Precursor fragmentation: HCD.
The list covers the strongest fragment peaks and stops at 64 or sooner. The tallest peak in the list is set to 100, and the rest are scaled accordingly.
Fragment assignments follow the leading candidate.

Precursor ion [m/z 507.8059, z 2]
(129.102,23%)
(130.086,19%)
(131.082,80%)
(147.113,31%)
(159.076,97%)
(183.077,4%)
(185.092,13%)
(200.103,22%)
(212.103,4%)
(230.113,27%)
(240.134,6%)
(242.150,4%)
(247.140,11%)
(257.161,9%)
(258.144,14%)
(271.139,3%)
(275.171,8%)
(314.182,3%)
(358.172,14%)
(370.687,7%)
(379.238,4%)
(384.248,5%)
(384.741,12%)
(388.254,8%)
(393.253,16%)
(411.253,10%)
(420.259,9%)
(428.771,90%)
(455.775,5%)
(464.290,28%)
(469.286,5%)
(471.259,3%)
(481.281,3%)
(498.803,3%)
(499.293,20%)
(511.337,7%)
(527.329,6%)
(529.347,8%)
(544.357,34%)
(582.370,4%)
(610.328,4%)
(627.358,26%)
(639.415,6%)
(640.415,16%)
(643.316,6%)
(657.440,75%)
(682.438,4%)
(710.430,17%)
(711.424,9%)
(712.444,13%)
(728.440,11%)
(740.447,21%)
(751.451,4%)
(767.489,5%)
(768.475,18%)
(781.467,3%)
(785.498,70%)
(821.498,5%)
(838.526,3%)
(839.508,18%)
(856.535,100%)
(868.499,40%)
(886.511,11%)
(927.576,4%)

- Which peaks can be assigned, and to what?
  y1-H2O (129.102) | y1-NH3 (130.086) | a2 (131.082) | y1 (147.113) | b2 (159.076) | internal-AQ (200.103) | b3-H2O (212.103) | b3 (230.113) | internal-QL (242.150) | y2-H2O (257.161) | y2-NH3 (258.144) | internal-AAQ (271.139) | y2 (275.171) | b6^2 (314.182) | b4 (358.172) | y6-NH3^2 (384.741) | y3 (388.254) | y6^2 (393.253) | y7-NH3^2 (420.259) | y7^2 (428.771) | y8-NH3^2 (455.775) | y8^2 (464.290) | internal-AQLR (469.286) | b5 (471.259) | parent-H2O^2 (498.803) | parent-NH3^2 (499.293) | internal-QLRI (511.337) | y4-NH3 (527.329) | y4 (544.357) | b6-NH3 (610.328) | b6 (627.358) | y5-NH3 (640.415) | y5 (657.440) | a7 (712.444) | b7 (740.447) | y6-NH3 (768.475) | y6 (785.498) | y7-NH3 (839.508) | y7 (856.535) | b8 (868.499) | y8 (927.576)

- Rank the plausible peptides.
  #1 SAAQLRIQK (0.99)

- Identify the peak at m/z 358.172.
  The annotation at m/z 358.172 is b4, which stands for the first 4 residues (SAAQ), charge 1+.